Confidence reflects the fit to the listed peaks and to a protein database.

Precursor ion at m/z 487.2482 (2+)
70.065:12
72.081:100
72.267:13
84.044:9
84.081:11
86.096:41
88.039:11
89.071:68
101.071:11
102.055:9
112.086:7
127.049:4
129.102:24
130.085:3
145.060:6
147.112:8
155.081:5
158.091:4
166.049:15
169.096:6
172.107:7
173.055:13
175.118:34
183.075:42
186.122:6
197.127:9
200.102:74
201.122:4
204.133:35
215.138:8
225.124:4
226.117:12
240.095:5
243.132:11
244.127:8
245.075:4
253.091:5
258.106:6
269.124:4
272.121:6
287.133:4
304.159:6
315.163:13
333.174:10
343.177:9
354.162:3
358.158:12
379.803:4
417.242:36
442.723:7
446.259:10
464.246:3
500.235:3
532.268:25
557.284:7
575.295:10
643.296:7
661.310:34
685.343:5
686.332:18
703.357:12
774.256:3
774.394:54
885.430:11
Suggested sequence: AQLEDIER
Confidence: 99%
Modifications: none; Calculated mass: 972.4876 Da; Mass error: -5.9 ppm; Explained intensity: 46%; Bond coverage: 6 of 7; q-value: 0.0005; Protein's organism: Nitrospira moscoviensis; Observed mass: 972.482 Da; Residues whose order the peaks leave open: A1-Q2
Fragment matches:
70.065:12 [?]
72.081:100 [?]
72.267:13 [?]
84.044:9 [immonium E-H2O]
84.081:11 [?]
86.096:41 [immonium L/I]
88.039:11 [immonium D]
89.071:68 [?]
101.071:11 [immonium Q]
102.055:9 [immonium E]
112.086:7 [immonium R-NH3]
127.049:4 [?]
129.102:24 [?]
130.085:3 [?]
145.060:6 [?]
147.112:8 [?]
155.081:5 [?]
158.091:4 [y1-NH3]
166.049:15 [?]
169.096:6 [?]
172.107:7 [a2]
173.055:13 [?]
175.118:34 [y1]
183.075:42 [b2-NH3]
186.122:6 [?]
197.127:9 [?]
200.102:74 [b2]
201.122:4 [?]
204.133:35 [?]
215.138:8 [?]
225.124:4 [?]
226.117:12 [?]
240.095:5 [?]
243.132:11 [?]
244.127:8 [?]
245.075:4 [?]
253.091:5 [?]
258.106:6 [?]
269.124:4 [?]
272.121:6 [?]
287.133:4 [y2-NH3]
304.159:6 [y2]
315.163:13 [?]
333.174:10 [?]
343.177:9 [?]
354.162:3 [?]
358.158:12 [int LED]
379.803:4 [?]
417.242:36 [y3]
442.723:7 [y7-H2O^2]
446.259:10 [?]
464.246:3 [?]
500.235:3 [?]
532.268:25 [y4]
557.284:7 [?]
575.295:10 [?]
643.296:7 [y5-H2O]
661.310:34 [y5]
685.343:5 [?]
686.332:18 [?]
703.357:12 [?]
774.256:3 [?]
774.394:54 [y6]
885.430:11 [y7-NH3]
Apparently also in the isolation window: DGVQELEGK [z=2] - y1 147.112, b2 173.055, y2 204.133, b3 272.121, y3 333.174, y4 446.259, y5 575.295, y6 703.357

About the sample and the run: This one is from Nitrospira moscoviensis. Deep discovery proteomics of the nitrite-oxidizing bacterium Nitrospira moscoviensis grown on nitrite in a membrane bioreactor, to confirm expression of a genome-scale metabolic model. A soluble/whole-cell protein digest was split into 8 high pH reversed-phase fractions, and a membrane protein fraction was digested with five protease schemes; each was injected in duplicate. Experimental condition: run type: fraction series; strain: M-1; genome: NZ_CP011801.1; material: cells; medium: NOB mineral salts medium with nitrite; setting: membrane bioreactor, steady state; extract: soluble protein fraction, high pH reversed-phase fractionated; fraction: high pH fraction 1. The sample was digested using trypsin. The spectra were recorded on Q Exactive.